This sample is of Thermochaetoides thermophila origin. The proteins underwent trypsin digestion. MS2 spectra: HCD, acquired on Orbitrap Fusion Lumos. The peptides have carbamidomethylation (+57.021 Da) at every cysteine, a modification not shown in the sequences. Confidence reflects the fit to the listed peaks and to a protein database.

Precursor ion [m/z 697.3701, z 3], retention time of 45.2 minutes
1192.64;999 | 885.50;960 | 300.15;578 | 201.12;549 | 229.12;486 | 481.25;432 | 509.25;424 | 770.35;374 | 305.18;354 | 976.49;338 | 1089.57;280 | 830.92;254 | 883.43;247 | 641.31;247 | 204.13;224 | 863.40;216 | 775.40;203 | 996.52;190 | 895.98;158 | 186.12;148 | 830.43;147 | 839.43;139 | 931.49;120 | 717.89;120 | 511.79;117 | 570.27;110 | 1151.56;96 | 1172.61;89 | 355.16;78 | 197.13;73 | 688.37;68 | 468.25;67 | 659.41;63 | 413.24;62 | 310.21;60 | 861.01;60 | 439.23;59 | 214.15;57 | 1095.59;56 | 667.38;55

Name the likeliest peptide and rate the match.
1. DLALQDGGKPVLIEAMTYR (0.99)

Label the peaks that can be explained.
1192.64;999 y10 | 885.50;960 unassigned | 300.15;578 b3 | 201.12;549 a2 | 229.12;486 b2 | 481.25;432 unassigned | 509.25;424 unassigned | 770.35;374 y6 | 305.18;354 unassigned | 976.49;338 unassigned | 1089.57;280 unassigned | 830.92;254 y15-17(2+) | 883.43;247 y7 | 641.31;247 y5 | 204.13;224 unassigned | 863.40;216 unassigned | 775.40;203 y14(2+) | 996.52;190 y8 | 895.98;158 y16(2+) | 186.12;148 internal GK | 830.43;147 y15-18(2+) | 839.43;139 y15(2+) | 931.49;120 y17(2+) | 717.89;120 y13(2+) | 511.79;117 unassigned | 570.27;110 y4 | 1151.56;96 unassigned | 1172.61;89 unassigned | 355.16;78 unassigned | 197.13;73 internal PV | 688.37;68 unassigned | 468.25;67 unassigned | 659.41;63 unassigned | 413.24;62 b4 | 310.21;60 internal PVL | 861.01;60 unassigned | 439.23;59 y3 | 214.15;57 unassigned | 1095.59;56 y9 | 667.38;55 unassigned

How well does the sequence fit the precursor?
From the calculated m/z, 697.3699, an error of +0.3 ppm follows.

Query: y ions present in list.
y3, y4, y5, y6, y7, y8, y9, y10, y13, y14, y15, y16 and y17.